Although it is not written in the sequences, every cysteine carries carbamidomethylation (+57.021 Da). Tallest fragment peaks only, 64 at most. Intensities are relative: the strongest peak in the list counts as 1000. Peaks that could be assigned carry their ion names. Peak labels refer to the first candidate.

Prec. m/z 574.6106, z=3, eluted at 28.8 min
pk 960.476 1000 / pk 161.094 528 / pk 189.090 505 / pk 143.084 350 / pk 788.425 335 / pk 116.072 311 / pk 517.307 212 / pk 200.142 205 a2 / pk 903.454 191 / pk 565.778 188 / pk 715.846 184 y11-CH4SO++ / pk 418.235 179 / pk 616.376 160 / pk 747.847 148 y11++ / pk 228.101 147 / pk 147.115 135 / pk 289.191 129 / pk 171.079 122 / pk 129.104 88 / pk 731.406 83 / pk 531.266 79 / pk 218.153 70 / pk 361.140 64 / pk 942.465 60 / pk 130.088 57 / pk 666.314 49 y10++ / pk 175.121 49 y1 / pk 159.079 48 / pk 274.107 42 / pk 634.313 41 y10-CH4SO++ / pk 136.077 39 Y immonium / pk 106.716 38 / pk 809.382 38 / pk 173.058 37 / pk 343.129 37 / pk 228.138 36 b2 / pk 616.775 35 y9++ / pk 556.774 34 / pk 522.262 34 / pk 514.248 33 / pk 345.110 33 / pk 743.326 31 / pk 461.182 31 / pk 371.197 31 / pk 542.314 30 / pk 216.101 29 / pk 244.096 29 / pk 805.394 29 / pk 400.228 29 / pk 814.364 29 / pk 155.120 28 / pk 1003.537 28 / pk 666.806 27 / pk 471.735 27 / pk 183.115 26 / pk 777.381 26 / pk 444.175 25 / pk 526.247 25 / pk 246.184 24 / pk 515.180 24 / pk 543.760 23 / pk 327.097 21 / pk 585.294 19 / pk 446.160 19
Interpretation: NIYVM[Oxidation]TEEERHER - probable, 90%
Modified residues: oxidation on M5
Formula: C71H112N22O26S
Precursor error: +15.1 ppm
Share of listed intensity explained: 12%
Bonds covered: 4 of 12
Another precursor seems to contribute: STGDGDVVEAAK, 2+, precursor 574.78. Ions: 147.115 [y1], 189.090 [b2], 218.153 [y2], 289.191 [y3], 361.140 [b4], 418.235 [y4], 517.307 [y5], 616.376 [y6], 731.406 [y7], 788.425 [y8], 903.454 [y9], 960.476 [y10]

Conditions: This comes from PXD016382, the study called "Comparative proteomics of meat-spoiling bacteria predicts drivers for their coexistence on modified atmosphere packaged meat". Experimental condition: material: bacterial cells; medium: meat simulation medium; time: exponential growth phase. The proteins had been digested by trypsin. Fragmentation was carried out by HCD, with Q Exactive HF-X as the instrument.